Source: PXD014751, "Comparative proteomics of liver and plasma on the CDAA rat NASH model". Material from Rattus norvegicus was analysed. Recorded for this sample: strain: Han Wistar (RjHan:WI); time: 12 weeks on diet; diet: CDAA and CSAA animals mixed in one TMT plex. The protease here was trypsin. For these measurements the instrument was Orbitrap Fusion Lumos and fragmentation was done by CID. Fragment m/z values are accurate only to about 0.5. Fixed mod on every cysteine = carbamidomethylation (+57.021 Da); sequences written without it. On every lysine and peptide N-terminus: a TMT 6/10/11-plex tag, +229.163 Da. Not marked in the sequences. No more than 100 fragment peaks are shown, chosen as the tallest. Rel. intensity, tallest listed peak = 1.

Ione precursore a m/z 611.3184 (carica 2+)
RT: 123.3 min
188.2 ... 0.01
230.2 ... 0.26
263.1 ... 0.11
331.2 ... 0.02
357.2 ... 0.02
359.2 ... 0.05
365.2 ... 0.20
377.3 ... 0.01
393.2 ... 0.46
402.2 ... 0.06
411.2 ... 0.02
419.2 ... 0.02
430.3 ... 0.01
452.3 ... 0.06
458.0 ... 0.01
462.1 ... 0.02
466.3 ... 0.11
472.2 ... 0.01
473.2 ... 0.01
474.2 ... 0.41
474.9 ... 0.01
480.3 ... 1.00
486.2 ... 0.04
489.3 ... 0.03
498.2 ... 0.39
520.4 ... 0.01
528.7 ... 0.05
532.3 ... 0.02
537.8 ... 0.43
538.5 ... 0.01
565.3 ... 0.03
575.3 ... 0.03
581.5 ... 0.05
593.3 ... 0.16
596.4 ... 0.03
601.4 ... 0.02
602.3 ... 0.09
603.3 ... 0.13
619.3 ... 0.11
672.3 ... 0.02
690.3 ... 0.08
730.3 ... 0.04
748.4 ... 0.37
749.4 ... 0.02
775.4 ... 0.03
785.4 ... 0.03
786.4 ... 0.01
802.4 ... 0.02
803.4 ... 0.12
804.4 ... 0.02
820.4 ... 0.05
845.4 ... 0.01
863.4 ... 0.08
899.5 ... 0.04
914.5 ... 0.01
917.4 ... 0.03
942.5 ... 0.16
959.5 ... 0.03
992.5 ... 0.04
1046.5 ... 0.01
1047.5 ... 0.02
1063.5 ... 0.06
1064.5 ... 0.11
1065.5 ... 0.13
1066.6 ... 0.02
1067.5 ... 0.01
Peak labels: 263.1 [y_2 +PF], 419.2 [y_3 +R], 619.3 [y_5 +SI], 748.4 [y_6 +E], 863.4 [y_7 +D], 359.2 [b_1 +E], 474.2 [b_2 +D], 603.3 [b_3 +E], 690.3 [b_4 +S], 803.4 [b_5 +I], 959.5 [b_6 +R], 480.3 [b_6²⁺], 402.2 [y_3-NH3], 601.4 [y_5-H2O], 730.3 [y_6-H2O], 672.3 [b_4-H2O], 785.4 [b_5-H2O], 942.5 [b_6-NH3], 331.2 [a_1], 575.3 [a_3], 775.4 [a_5], 749.4 [y_6 iso1], 786.4 [b_5-H2O iso1], 804.4 [b_5 iso1]
Rank 1: EDESIRPF, probability 0.99
Mods: only the fixed ones
Monoisotopic mass: 1220.6240 Da
Precursor mass error: -1.4 ppm
Share of listed intensity explained: 49%
Cleavages seen: 6 of 7
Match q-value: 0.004
Specificity: one end was not made by the enzyme